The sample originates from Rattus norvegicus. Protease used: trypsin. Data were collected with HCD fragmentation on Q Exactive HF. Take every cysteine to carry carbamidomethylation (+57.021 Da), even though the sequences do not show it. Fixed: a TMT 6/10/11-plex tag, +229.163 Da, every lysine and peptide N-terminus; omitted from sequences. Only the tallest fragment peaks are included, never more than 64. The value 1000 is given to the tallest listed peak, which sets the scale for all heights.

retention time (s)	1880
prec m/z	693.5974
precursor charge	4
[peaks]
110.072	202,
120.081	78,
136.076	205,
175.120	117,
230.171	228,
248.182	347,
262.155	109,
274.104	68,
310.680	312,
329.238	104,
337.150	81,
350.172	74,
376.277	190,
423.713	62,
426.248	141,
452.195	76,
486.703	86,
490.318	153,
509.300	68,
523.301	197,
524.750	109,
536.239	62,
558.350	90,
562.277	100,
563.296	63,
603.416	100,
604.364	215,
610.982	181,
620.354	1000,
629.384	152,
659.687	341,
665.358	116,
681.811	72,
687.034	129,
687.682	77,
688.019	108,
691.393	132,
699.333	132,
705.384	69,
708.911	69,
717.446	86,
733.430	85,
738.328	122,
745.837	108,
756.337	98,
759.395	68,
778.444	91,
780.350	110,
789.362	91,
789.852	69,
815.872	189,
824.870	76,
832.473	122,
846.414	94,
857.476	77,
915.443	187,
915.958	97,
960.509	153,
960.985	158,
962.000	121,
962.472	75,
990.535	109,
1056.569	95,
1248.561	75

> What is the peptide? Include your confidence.
HAASYSSDAENQSAYAGVIPPPPGR (prob. 99%)

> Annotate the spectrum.
immonium H 110.072
immonium Y 136.076
y1 175.120
whole tag 230.171
y5 2+ 262.155
int SDA 274.104
y6 2+ 310.680
b6 2+ 423.713
y4 426.248
b3 509.300
y5 523.301
b8 2+ 524.750
y6 620.354
b11 2+ 681.811
y14 2+ 705.384
y7 733.430
b12 2+ 745.837
b5 759.395
b13-H2O 2+ 780.350
b13 2+ 789.362
b14-H2O 2+ 815.872
b14 2+ 824.870
b6 846.414
b7-H2O 915.443
b10 1248.561

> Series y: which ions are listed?
y1, y4, y5, y6, y7 and y14.

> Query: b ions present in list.
b3, b5, b6, b8, b10, b11, b12, b13 and b14.

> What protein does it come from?
RALBP1 associated Eps domain containing 1 (Reps1, A0ABK0LDV5), residues 112 to 136 (shared; other genes: 1).

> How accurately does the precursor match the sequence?
Against the calculated m/z of 693.5951, the error is +3.3 ppm.